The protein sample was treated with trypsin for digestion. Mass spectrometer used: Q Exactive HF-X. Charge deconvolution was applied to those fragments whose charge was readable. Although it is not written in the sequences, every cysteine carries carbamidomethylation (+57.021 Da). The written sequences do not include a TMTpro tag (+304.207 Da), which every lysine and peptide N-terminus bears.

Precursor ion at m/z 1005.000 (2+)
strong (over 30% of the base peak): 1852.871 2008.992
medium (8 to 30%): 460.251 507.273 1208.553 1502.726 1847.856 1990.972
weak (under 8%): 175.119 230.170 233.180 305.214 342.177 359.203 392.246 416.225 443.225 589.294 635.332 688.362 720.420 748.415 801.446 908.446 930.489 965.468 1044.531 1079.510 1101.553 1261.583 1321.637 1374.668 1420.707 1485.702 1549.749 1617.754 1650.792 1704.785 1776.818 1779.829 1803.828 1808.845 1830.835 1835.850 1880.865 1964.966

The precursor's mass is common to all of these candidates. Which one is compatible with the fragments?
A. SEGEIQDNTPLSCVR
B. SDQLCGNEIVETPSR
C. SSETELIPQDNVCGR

SDQLCGNEIVETPSR, option B.

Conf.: very strong
What each peak is: y1 = 175.12, tag ion = 305.21, y3-NH3 = 342.18, y3 = 359.20, b1 = 392.25, y4-NH3 = 443.23, y4 = 460.25, b2 = 507.27, y5 = 589.29, b3 = 635.33, y6 = 688.36, a4 = 720.42, b4 = 748.42, y7 = 801.45, b5 = 908.45, y8 = 930.49, b6 = 965.47, y9 = 1044.53, b7 = 1079.51, y10 = 1101.55, b8 = 1208.55, y11 = 1261.58, b9 = 1321.64, y12 = 1374.67, b10 = 1420.71, y13-NH3 = 1485.70, y13 = 1502.73, b11 = 1549.75, y14 = 1617.75, b12 = 1650.79, precursor = 2008.99